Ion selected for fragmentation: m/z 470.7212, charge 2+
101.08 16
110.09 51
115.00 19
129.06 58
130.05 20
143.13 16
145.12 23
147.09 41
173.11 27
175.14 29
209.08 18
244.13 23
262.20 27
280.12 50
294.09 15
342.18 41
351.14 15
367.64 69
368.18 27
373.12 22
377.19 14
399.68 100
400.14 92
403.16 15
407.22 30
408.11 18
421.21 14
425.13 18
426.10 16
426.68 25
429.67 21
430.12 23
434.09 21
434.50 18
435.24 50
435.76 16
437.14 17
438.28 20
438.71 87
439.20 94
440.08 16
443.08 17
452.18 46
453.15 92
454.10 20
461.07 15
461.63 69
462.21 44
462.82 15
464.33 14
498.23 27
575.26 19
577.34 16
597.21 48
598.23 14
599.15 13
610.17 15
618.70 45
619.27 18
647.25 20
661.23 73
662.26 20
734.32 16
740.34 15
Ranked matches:
- AAHYFGM[+15.9949]K	0.99
Calculated mass: 939.4273 Da | Precursor error: +0.6 ppm | Backbone bonds with an ion: 7 of 7 | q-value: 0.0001 | Protein match: Sphingosine-1-phosphate lyase 1 (Sgpl1, Q8R0X7) | Organism: Mus musculus | Measured neutral mass: 939.428 Da
Explained peaks: 110.09 (H immonium); 115.00 (a2); 129.06 (y1-H2O); 143.13 (b2); 147.09 (y1); 262.20 (b3-H2O); 280.12 (b3); 294.09 (y2); 351.14 (y3); 399.68 (y6²⁺); 425.13 (b4-H2O); 435.24 (y7²⁺); 443.08 (b4); 461.63 (parent-H2O²⁺); 498.23 (y4); 647.25 (b6); 661.23 (y5); 662.26 (y5 iso1)

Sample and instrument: The specimen is from Mus musculus. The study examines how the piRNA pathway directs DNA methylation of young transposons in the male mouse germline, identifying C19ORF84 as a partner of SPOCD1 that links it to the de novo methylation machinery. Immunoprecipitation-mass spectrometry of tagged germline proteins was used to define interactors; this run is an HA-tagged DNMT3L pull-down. Digestion protease: trypsin. Recorded with HCD fragmentation (instrument: Orbitrap Fusion Lumos). Fragment tolerance: 0.5 m/z.